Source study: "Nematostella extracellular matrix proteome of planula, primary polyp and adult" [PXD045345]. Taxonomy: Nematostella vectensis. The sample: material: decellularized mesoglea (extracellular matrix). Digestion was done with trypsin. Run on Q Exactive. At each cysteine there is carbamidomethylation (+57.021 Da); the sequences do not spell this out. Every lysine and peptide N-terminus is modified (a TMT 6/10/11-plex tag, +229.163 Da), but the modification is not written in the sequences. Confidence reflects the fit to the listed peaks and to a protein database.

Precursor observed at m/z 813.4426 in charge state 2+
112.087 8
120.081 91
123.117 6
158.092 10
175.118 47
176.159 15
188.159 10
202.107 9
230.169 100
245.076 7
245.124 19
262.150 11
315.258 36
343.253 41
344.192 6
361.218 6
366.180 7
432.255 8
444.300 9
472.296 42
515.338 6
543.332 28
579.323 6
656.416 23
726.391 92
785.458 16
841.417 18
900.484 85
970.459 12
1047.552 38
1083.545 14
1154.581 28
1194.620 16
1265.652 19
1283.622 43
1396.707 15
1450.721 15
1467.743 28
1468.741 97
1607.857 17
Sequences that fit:
1) IEALEDFFAVSR	almost certain, 99%
Error: +2.6 ppm; Source protein: UDENN domain-containing protein (NEMVEDRAFT_v1g200924, A7RR92); Location: 634-645; Organism: Nematostella vectensis; Observed mass: 1624.871 Da; Stretches of unproven order: none
Peak assignments: imm R-NH3 (112.087) | imm F (120.081) | y1-NH3 (158.092) | y1 (175.118) | whole tag (230.169) | ED internal (245.076) | y2-NH3 (245.124) | y2 (262.150) | a1 (315.258) | b1 (343.253) | y3-NH3 (344.192) | y3 (361.218) | FFA internal (366.180) | y4 (432.255) | a2 (444.300) | b2 (472.296) | a3 (515.338) | b3 (543.332) | y5 (579.323) | b4 (656.416) | y6 (726.391) | b5 (785.458) | y7 (841.417) | b6 (900.484) | y8 (970.459) | b7 (1047.552) | y9 (1083.545) | y10 (1154.581) | b8 (1194.620) | b9 (1265.652) | y11 (1283.622)